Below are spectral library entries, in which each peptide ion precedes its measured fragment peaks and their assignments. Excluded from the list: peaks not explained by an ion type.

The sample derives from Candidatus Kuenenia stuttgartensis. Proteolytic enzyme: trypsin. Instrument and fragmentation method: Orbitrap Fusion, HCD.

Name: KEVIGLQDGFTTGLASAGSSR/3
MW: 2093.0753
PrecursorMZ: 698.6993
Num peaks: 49
120.082 18 immonium F
143.119 5 int IG-28
159.077 4 int TG
171.114 5 int IG
175.120 5 y1
185.130 2 int LA
240.136 6 b2-18
242.151 2 int LQ
244.094 3 int QD
258.146 5 b2
262.152 3 y2
272.162 3 int TGL
299.173 2 int GLQ
301.116 2 int QDG
339.205 3 b3-18
349.185 5 y3
357.215 8 b3
389.181 3 y4-17
406.207 37 y4
414.201 3 int GLQD
442.304 3 a4
470.300 13 b4
477.244 31 y5
527.322 7 b5
546.266 3 y6-18
564.277 86 y6
594.820 4 b11^2
612.412 2 a6
617.303 6 y7-18
618.288 3 y7-17
635.314 100 y7
640.406 13 b6
664.849 6 b13-18^2
748.399 23 y8
768.466 6 b7
787.410 4 y9-18
805.421 63 y9
883.493 7 b8
888.458 3 y10-18
906.469 36 y10
940.515 16 b9
1007.517 22 y11
1059.589 3 a10
1087.584 17 b10
1170.622 4 b11-18
1188.632 6 b11
1328.698 2 b13-18
1329.693 3 b13-18 13C
1346.702 14 b13
Confidence: confident